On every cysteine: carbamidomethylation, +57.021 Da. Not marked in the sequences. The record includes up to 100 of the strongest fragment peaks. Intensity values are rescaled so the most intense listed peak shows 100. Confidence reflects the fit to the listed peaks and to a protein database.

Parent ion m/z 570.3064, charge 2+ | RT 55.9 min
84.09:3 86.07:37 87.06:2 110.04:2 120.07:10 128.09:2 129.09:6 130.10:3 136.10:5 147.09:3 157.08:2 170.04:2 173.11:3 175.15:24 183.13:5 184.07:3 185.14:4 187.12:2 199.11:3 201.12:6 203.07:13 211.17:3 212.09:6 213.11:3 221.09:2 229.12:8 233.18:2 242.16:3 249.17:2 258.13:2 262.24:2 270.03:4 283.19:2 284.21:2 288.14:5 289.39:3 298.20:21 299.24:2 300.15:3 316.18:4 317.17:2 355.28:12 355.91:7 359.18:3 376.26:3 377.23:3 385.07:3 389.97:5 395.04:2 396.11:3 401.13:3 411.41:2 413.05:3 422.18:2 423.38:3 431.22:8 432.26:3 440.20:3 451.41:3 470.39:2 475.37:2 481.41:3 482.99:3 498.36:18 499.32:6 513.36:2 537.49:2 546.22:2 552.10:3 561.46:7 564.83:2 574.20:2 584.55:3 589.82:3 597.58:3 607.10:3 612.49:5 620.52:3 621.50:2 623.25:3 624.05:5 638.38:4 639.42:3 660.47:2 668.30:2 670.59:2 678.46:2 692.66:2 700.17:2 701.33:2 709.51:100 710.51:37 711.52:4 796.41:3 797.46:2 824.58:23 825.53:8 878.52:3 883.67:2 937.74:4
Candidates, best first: {"DSLDPNPLIR": "confident, 99%"}
PTMs: none | Molecular formula: C49H82N14O17 | Theoretical neutral mass: 1138.5982 Da | Explained intensity: 55% | Bond coverage: 5 of 9 | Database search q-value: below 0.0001 | Order not fixed by the main ion series: D1-S2, P7-R10
Labelled peaks: 498.36 [y4], 612.49 [y5], 709.51 [y6], 355.28 [y6²⁺], 824.58 [y7], 203.07 [b2], 316.18 [b3], 431.22 [b4], 185.14 [b2-H2O], 298.20 [b3-H2O], 175.15 [y1 or a2], 86.07 [imm(L/I)], 432.26 [b4 isotope], 499.32 [y4 isotope], 710.51 [y6 isotope], 825.53 [y7 isotope]

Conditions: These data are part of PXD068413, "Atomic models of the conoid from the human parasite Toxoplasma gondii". Taxon: Toxoplasma gondii. Enzymatic digestion was performed using trypsin. What were the spectra measured on? Orbitrap Eclipse. Low-resolution MS/MS; allow 0.5 m/z on fragment masses.